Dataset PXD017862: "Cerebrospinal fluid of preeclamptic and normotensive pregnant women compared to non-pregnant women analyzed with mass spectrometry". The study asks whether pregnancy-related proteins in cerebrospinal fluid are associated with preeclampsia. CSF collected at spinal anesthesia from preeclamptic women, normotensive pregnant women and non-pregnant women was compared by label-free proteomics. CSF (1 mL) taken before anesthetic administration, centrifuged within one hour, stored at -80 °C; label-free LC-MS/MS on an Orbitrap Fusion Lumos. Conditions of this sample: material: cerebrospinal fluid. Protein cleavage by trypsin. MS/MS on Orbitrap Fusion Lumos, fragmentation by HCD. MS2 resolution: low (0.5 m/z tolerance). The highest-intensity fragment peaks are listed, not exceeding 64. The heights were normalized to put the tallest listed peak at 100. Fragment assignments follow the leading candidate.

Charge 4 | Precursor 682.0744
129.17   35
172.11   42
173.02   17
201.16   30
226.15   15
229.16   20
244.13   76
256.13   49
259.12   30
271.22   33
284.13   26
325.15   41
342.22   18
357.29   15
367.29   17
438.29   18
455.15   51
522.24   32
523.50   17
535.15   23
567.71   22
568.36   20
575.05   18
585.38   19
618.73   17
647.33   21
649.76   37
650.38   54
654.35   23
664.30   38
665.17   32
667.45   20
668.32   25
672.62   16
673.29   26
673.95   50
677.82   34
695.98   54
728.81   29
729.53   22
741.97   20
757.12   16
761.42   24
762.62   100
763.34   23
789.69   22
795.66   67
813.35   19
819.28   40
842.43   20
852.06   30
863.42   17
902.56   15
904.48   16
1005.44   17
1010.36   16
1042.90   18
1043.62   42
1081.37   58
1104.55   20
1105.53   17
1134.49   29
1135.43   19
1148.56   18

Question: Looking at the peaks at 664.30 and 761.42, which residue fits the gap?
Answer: The difference is 97.12, which corresponds to proline (P), residue mass 97.05.

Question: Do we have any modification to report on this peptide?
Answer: No, none.

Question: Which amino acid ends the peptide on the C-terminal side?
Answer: Arginine, written R.

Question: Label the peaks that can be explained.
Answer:
172.11 → b2
271.22 → b3
325.15 → b4-NH3
342.22 → b4
575.05 → y10^2
647.33 → y5-NH3
664.30 → y5
677.82 → prec-H2O^4
695.98 → y18^3
761.42 → y6
762.62 → y20^3
795.66 → y21^3
813.35 → b23^3 or y22-H2O^3
819.28 → y22^3
852.06 → y14^2
902.56 → y15^2
904.48 → b10-H2O
1042.90 → y18^2
1148.56 → y10

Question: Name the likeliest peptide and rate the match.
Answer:
1) GNVAVTVSGHTCQHWSAQTPHTHNR (firm, 99%)

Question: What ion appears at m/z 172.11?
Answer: What appears at m/z 172.11 is b2, namely the first 2 residues (GN), charge 1+.